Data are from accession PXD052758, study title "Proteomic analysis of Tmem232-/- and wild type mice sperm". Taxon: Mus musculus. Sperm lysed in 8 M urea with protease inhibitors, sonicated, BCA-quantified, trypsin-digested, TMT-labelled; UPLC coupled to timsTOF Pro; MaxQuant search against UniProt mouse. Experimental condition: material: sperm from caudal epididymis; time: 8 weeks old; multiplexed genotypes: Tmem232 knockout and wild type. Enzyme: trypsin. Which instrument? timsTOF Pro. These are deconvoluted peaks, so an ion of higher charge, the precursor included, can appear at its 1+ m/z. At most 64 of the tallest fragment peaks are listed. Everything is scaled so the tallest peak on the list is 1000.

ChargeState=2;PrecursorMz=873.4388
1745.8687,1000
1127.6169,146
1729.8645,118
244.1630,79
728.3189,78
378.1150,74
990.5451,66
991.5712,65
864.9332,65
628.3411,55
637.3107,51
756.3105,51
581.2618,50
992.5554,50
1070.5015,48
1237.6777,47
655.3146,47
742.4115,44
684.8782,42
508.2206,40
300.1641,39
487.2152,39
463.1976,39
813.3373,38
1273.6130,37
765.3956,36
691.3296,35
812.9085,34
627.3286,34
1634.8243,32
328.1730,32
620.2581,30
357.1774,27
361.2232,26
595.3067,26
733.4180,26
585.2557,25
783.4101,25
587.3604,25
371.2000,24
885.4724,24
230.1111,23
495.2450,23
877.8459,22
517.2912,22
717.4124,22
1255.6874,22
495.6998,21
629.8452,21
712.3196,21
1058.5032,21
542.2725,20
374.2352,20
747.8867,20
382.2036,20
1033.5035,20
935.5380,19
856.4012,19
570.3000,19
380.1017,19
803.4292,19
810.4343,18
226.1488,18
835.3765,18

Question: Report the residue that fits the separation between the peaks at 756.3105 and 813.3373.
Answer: Spacing 57.0268 -> glycine (G), residue mass 57.0215.

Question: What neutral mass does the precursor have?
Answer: The m/z less the proton mass (1.00728), all multiplied by 2, is 1744.863 Da.

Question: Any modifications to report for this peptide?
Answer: The answer is no.

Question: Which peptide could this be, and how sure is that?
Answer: {"MMDLQHGSLFLQTPK": "99%"}

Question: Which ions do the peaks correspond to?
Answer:
mz,ion
244.1630,y(2)
357.1774,int(DLQ)
378.1150,b(3)
628.3411,y(11) 2+
637.3107,b(11) 2+
684.8782,y(12) 2+
728.3189,a(6)
733.4180,y(6)
742.4115,y(13) 2+
756.3105,b(6)
813.3373,b(7)
864.9332,prec-NH3 2+
990.5451,y(9)
1127.6169,y(10)
1237.6777,y(11)-H2O
1255.6874,y(11)
1273.6130,b(11)
1745.8687,prec